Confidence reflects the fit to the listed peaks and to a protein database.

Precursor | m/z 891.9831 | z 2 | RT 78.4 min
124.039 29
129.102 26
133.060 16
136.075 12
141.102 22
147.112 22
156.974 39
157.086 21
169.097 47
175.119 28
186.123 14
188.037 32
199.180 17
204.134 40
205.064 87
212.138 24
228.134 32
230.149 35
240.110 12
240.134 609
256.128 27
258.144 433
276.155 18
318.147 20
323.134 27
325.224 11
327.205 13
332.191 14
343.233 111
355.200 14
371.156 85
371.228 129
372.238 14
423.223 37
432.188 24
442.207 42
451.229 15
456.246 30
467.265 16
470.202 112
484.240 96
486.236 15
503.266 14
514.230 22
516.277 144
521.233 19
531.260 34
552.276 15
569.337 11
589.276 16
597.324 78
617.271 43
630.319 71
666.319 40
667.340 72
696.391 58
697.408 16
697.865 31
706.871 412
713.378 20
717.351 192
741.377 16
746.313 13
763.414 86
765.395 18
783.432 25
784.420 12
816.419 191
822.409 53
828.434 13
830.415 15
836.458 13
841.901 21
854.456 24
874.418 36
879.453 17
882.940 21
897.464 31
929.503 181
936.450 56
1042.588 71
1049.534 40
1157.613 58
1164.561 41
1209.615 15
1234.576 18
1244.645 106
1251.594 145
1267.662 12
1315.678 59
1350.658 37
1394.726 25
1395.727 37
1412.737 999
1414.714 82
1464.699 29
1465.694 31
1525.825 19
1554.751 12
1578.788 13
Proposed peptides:
1. GSIIPASDIIVSNPSQGK [0.99]
Molecular formula: C77H131N21O27
Monoisotopic mass: 1781.9523 Da
Precursor mass error: -0.4 ppm
Cleavages seen: 14 of 17
Protein match: Pyrroline-5-carboxylate reductase (proC, A0A6N2X8M3)
Order not fixed by the main ion series: G1-I3, P14-S15
Peak labels:
y1-H2O 129.102
PA-CO internal 141.102
y1 147.112
PA internal 169.097
y2-H2O 186.123
y2 204.134
a3 230.149
b3-H2O 240.134
PAS internal 256.128
b3 258.144
y3 332.191
a4 343.233
PASD internal 371.156
b4 371.228
y9-H2O^2 456.246
PASDI internal 484.240
y5 516.277
PASDII internal 597.324
y6 630.319
y14-H2O^2 697.865
y14^2 706.871
a8 713.378
y7 717.351
b8 741.377
y15^2 763.414
y8 816.419
b9 854.456
y9 929.503
y10 1042.588
y11 1157.613
y12 1244.645
y13 1315.678
y14-H2O 1394.726
y14-H2O+i 1395.727
y14 1412.737
y15 1525.825
Probable second peptide in the scan: GM(+15.99)LNVSDLNGVNTFER [z=2] - y1 175.119, b2 205.064, b3 318.147, b4 432.188, y3 451.229, b5 531.260, y4 552.276, y5 666.319, y7 822.409, y8 936.450, y9 1049.534, y10 1164.561, y11 1251.594, y12 1350.658, y13 1464.699

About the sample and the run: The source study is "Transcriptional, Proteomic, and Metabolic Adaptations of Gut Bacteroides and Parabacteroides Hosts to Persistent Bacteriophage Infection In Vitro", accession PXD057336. The peptides come from proteins digested with trypsin. The measurements used Orbitrap Exploris 480 as the mass spectrometer and HCD for fragmentation.